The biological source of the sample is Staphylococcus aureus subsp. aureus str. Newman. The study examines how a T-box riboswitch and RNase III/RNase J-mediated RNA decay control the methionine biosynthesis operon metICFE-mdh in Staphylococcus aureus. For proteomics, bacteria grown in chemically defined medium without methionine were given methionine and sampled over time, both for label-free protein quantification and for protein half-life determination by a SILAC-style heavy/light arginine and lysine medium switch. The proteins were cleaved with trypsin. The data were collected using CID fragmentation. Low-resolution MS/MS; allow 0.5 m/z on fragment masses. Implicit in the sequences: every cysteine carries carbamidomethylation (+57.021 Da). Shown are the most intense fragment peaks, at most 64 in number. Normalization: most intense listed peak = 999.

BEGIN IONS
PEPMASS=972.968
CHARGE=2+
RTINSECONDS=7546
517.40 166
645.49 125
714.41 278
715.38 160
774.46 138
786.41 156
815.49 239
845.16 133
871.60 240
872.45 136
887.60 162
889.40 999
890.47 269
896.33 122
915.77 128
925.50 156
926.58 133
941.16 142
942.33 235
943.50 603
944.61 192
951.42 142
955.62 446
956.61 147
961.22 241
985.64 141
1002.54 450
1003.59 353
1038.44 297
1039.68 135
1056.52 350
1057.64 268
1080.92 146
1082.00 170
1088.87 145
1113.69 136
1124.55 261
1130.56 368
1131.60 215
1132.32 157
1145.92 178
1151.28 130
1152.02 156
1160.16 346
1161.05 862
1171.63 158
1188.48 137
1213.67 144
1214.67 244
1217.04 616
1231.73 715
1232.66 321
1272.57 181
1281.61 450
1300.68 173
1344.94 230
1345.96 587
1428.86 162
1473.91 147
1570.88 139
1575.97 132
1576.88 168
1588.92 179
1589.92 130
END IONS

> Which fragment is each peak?
y4 (517.40); y5 +Q (645.49); y6 +E (774.46); y7 +D (889.40); y8 +I (1002.54); y9 +Q (1130.56); y10 +T (1231.73); y11 +L (1344.94); y12 +E (1473.91); y13 +D (1588.92); y16++ +AAV (915.77); b7 (714.41); b8 +T (815.49); b9 +Q (943.50); b10 +I (1056.52); b11 +D (1171.63); b12 +E (1300.68); b13 +Q (1428.86); b14 +F (1575.97); y9-NH3 (1113.69); y10-H2O (1213.67); y10-NH3 (1214.67); y13-H2O (1570.88); b9-H2O (925.50); b10-H2O (1038.44); b7 M+1 (715.38); y7 M+1 (890.47); b9 M+1 (944.61); y8 M+1 (1003.59); b10 M+1 (1057.64); y9 M+1 (1131.60); y10 M+1 (1232.66); y13 M+1 (1589.92)

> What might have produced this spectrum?
1. DAAVDELTQIDEQFNTK(+8), 99%

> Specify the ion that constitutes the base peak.
m/z 889.40 is labelled y7, which refers to the last 7 residues (DEQFNTK), charge 1+.